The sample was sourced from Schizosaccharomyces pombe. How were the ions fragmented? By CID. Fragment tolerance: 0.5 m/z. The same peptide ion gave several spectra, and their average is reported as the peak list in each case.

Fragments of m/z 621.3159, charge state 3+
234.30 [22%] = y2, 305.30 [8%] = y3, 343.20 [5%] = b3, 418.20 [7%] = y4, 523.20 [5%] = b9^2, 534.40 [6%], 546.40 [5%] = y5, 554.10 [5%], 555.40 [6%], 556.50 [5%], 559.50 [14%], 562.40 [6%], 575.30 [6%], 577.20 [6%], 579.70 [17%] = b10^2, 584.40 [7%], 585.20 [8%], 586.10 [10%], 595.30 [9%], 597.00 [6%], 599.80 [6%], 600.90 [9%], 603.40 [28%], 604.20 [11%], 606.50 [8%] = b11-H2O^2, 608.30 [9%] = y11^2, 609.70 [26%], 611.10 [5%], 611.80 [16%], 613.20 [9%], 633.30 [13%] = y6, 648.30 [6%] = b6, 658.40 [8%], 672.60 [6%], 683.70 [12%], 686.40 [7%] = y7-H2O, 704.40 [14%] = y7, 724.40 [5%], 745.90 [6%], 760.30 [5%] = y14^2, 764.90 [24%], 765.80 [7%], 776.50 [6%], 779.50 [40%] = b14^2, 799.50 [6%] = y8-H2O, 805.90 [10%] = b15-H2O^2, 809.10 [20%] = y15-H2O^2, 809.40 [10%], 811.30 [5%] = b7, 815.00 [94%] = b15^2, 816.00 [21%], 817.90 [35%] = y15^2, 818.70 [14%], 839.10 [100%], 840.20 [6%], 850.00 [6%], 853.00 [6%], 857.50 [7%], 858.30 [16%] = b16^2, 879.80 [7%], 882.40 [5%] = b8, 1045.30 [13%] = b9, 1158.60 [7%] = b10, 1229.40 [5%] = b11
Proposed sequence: NLDASFYAYLASQLASK
Match probability: 0.99
Theoretical neutral mass: 1860.9258 Da | Bond coverage: 13 of 16 | Species: Schizosaccharomyces pombe | Residues the ladder does not order: N1-L2, A4-F6